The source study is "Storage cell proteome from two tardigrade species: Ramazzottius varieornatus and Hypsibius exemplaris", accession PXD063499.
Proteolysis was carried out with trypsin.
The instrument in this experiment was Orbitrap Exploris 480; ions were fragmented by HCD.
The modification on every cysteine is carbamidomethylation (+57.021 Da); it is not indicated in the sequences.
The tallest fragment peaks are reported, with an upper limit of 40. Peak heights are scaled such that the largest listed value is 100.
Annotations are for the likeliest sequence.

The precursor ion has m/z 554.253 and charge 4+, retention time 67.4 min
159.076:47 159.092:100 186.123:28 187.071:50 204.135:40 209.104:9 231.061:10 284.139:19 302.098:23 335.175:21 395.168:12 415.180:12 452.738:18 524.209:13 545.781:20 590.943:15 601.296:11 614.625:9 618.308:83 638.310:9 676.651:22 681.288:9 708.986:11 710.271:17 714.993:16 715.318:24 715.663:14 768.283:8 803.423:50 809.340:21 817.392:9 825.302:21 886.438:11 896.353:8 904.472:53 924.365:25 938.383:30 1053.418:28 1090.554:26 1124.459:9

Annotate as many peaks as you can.
204.135 y2 +GK | 335.175 y3 +M | 618.308 y5 +PW | 803.423 y7 +GK | 904.472 y8 +T | 452.738 y8^2 | 1090.554 y9 +W | 545.781 y9^2 | 817.392 y14^2 | 590.943 y15^3 +H | 614.625 y16^3 +A | 638.310 y17^3 +A | 676.651 y18^3 +D | 714.993 y19^3 +D | 187.071 b2 +AD | 302.098 b3 +D | 710.271 b7 | 896.353 b9 +EG | 1124.459 b11 +VE | 186.123 y2-H2O | 601.296 y10-H2O^2 | 159.076 a2 | 209.104 AH internal | 231.061 DD internal | 284.139 PW internal | 395.168 DAAH internal | 415.180 PWM internal | 159.092 imm W

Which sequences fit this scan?
ADDAAHEEGVEWTGKPWMGK, almost certain, 99%

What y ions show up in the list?
y2, y3, y5, y7, y8, y9, y14, y15, y16, y17, y18 and y19.